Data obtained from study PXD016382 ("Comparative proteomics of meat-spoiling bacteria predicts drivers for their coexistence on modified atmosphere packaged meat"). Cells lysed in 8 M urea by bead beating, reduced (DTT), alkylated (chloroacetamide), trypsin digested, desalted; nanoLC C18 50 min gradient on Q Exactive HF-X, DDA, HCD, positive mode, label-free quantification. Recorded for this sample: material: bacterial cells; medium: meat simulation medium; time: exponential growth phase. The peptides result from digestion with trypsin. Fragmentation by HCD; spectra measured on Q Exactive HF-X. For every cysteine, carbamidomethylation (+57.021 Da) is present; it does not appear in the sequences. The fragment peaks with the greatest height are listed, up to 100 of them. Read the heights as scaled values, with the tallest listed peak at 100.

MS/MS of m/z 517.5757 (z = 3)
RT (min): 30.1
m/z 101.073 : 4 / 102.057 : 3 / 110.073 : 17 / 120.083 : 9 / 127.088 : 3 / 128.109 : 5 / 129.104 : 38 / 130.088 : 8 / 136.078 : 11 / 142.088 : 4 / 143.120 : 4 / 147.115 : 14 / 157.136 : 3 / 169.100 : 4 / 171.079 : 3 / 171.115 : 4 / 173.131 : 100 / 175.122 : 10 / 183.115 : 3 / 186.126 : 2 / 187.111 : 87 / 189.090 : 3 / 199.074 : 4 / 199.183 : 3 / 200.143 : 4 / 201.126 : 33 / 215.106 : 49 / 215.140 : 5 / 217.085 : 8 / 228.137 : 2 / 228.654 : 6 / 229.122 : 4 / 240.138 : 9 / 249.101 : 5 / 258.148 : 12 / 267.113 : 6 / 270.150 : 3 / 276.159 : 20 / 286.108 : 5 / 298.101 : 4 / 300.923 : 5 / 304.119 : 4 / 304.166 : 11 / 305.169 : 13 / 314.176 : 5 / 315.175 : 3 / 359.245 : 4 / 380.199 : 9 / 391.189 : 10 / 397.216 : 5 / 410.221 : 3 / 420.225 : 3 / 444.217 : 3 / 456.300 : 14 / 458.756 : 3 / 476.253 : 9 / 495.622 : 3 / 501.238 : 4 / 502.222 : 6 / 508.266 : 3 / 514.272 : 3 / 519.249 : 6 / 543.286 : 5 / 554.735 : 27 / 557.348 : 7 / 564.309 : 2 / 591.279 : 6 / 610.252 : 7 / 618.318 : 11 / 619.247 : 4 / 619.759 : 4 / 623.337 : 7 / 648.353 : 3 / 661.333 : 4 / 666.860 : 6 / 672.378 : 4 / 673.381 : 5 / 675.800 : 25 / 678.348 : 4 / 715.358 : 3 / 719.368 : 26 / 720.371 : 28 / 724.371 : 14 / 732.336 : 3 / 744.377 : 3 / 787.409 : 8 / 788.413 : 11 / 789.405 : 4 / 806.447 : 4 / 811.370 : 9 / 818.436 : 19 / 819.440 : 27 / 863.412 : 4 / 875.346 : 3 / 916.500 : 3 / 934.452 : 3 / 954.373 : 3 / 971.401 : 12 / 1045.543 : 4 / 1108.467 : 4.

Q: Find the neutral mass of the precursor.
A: Computed: 1549.705 Da. Method: (m/z − 1.00728) × 3.

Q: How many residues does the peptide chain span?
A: Peptide length = 13 residues.

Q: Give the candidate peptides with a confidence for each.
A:
  SLIEHCGYDSNQK 99%

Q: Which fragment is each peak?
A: imm Q 101.073; imm E 102.057; imm H 110.073; y1-H2O+ 129.104; y1-NH3+ 130.088; imm Y 136.078; y1+ 147.115; a2+ 173.131; b2-H2O+ 183.115; b2+ 201.126; y2-NH3+ 258.148; internal-IEH 380.199; y4+ 476.253; y9++ 554.735; y5+ 591.279; y10-H2O++ 610.252; y11++ 675.800; y12++ 732.336; y7+ 811.370; y8-NH3+ 954.373; y8+ 971.401; y9+ 1108.467

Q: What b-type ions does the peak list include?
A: b2.